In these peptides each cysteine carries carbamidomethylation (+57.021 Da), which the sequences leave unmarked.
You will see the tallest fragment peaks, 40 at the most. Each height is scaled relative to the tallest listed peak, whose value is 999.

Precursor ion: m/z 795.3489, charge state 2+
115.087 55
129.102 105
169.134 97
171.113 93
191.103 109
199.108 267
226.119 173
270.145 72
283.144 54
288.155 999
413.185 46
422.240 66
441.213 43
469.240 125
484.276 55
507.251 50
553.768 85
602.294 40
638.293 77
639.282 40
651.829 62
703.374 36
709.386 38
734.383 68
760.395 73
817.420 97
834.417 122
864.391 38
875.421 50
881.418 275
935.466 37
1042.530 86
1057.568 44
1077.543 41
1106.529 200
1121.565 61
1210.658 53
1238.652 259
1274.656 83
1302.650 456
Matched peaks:
507.251  y5
703.374  y7
760.395  y8
875.421  y9
283.144  a2
Peptide call: FYEQM(+15.99)N(+0.98)GPVTSGSR
Conf.: 80%
Neutral mass: 1588.683 Da

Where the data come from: This sample is of Mus musculus origin. Experimental condition: strain: Min6; material: pancreatic beta cell line cells; treatment: anti-Flag pull-down; extract: Flag immunoprecipitation eluate. The protein sample was treated with trypsin for digestion. Acquired on Orbitrap Fusion Lumos with HCD.